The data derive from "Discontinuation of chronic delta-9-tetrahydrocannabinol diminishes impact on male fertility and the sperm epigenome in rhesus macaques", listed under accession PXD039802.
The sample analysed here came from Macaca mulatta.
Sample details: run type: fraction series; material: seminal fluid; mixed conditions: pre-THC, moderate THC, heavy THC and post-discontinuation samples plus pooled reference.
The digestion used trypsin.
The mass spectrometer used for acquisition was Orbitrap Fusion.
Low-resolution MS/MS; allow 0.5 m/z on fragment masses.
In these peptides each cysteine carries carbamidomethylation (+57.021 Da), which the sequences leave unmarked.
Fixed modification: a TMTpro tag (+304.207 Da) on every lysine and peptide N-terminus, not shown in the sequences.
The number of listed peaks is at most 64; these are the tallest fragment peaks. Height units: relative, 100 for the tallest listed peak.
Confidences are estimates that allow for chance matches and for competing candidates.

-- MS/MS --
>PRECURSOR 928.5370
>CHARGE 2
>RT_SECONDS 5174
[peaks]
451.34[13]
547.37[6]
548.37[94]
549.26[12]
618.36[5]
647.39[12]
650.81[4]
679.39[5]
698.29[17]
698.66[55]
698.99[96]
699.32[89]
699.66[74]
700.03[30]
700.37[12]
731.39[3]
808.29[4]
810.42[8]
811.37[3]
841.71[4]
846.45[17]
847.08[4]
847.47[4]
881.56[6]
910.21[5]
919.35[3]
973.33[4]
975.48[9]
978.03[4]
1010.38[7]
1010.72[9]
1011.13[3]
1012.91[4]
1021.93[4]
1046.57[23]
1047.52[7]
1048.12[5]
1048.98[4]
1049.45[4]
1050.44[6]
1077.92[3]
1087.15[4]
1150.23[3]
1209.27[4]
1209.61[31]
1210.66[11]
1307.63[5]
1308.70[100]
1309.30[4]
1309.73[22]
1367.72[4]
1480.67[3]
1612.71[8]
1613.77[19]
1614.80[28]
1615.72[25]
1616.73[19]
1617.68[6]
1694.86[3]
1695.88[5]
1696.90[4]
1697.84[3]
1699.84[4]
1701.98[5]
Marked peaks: 451.34: y1; 548.37: y2; 549.26: y2+i; 618.36: b3; 647.39: y3; 731.39: b4; 810.42: y4; 811.37: y4+i; 846.45: b5; 881.56: y5; 975.48: b6; 1010.72: y6; 1046.57: b7; 1047.52: b7+i; 1209.61: b8; 1210.66: b8+i; 1308.70: b9; 1367.72: y9; 1480.67: y10
Rank 1: ALELDEAYVPK
Probability correct: 0.99
Mods: only the fixed ones
Backbone bonds with an ion: 10 of 10
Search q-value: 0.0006
Precursor neutral mass: 1855.059 Da
Termini: one end was not made by the enzyme